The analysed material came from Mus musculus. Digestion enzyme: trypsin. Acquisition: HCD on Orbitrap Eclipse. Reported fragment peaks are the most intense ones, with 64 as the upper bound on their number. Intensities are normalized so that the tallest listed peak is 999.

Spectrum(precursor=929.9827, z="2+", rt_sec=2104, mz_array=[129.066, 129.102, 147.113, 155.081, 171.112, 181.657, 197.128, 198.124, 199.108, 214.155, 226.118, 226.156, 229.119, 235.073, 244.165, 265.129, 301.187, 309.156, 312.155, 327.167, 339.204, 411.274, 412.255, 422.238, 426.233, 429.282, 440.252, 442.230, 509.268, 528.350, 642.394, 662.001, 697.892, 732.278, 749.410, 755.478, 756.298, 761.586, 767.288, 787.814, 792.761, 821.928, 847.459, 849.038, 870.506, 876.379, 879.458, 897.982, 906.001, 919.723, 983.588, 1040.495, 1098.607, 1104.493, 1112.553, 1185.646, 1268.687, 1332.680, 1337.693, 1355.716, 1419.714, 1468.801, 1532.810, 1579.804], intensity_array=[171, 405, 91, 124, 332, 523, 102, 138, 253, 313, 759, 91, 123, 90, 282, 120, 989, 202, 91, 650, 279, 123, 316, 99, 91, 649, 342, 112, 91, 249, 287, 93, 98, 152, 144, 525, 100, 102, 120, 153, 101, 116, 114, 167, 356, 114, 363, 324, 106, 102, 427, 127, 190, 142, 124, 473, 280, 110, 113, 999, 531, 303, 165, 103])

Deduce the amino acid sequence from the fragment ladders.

The precursor, m/z 929.9827 with charge state 2+, has neutral mass 1857.951 Da.

y series, read from the C-terminus, beginning at water plus a proton (19.018):
y1 147.113: +128.095 = K
y2 244.165: +97.052 = P
y3 301.187: +57.022 = G
y4 429.282: +128.095 = K
y5 528.350: +99.068 = V
y6 642.394: +114.044 = N
y7 755.478: +113.084 = L/I
y8 870.506: +115.028 = D
y9 983.588: +113.082 = L/I
y10 1098.607: +115.019 = D
y11 1185.646: +87.039 = S
y12 1332.680: +147.034 = M(+15.99)
y13 1419.714: +87.034 = S
y14 1532.810: +113.096 = L/I
From: last y ion; to: whole peptide (MH+); difference: 326.15 = an unassigned stretch

The b-ion series, read from the N-terminus, with a start of 1.007 (one proton):
b2 199.108: +198.101 = tentatively P + T, order unknown
b3 327.167: +128.059 = Q
b4 440.252: +113.085 = L/I
b? 876.379: +436.127 = an unassigned stretch
b? 1104.493: +228.114 = tentatively D + L/I, or E + V, order unknown

Together the steps give [198.101]QLSM[Oxidation]SDLDLNVKGPK, with each open stretch written as its mass. L = Leu or Ile.

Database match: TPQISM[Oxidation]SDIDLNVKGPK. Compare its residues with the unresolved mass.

198.101: TP, 198.100 by calculation
Total: 1857.951 Da calculated, 1857.951 Da from the precursor.

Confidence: very high
Matched peaks: 1355.716 -> y13-CH4SO; 301.187 -> y3; 226.118 -> internal PQ; 327.167 -> b3; 429.282 -> y4; 1419.714 -> y13; 755.478 -> y7; 1185.646 -> y11; 983.588 -> y9; 129.102 -> y1-H2O; 879.458 -> y16++; 870.506 -> y8; 440.252 -> b4; 171.112 -> a2; 897.982 -> precursor-CH4SO++; 412.255 -> y4-NH3; 1468.801 -> y14-CH4SO; 642.394 -> y6; 244.165 -> y2; 1268.687 -> y12-CH4SO; 339.204 -> internal PQI; 199.108 -> b2; 528.350 -> y5; 309.156 -> b3-H2O; 1098.607 -> y10; 1532.810 -> y14; 1104.493 -> b10; 198.124 -> internal PQ-CO; 1040.495 -> b10-CH4SO; 155.081 -> internal GP; 411.274 -> y4-H2O; 229.119 -> internal DI; 821.928 -> y15-H2O++; 876.379 -> b8; 847.459 -> y16-CH4SO++; 442.230 -> internal DLNV; 1332.680 -> y12; 422.238 -> b4-H2O; 147.113 -> y1; 509.268 -> b5-H2O; 426.233 -> internal PQIS; 226.156 -> y2-H2O; 235.073 -> internal SM[Oxidation]